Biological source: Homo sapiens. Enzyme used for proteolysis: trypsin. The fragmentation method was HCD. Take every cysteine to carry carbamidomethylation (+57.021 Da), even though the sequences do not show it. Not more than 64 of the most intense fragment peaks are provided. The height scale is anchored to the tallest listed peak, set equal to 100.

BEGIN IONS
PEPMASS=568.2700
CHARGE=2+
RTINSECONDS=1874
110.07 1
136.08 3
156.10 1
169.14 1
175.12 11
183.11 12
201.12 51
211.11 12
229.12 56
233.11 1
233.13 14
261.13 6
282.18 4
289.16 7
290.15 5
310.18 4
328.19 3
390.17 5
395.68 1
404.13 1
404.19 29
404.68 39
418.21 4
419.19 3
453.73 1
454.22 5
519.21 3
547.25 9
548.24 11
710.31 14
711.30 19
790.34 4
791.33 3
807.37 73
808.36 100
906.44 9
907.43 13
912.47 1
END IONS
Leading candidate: EVVPYEEN[Deamidated]R
Confidence: 0.99
Mods: deamidation on N8
Formula: C49H74N12O19
Mass error: +5.4 ppm
Matched intensity: 69%
Protein match: Tyrosine-protein phosphatase non-receptor type 14 (PTPN14, Q15678)
Location: 941-949
Taxon: Homo sapiens
Neutral mass: 1134.525 Da
Residues the ladder does not order: E1-V2
Annotated peaks: 136.08 is Y immonium, 175.12 is y1, 201.12 is a2, 211.11 is b2-H2O, 229.12 is b2, 233.13 is int. PY-CO, 261.13 is int. PY, 290.15 is y2, 310.18 is b3-H2O, 328.19 is b3, 390.17 is int. PYE, 395.68 is y6-H2O++, 404.68 is y6++, 419.19 is y3, 454.22 is y7++, 519.21 is int. PYEE, 548.24 is y4, 711.30 is y5, 790.34 is y6-H2O, 791.33 is y6-NH3, 808.36 is y6, 907.43 is y7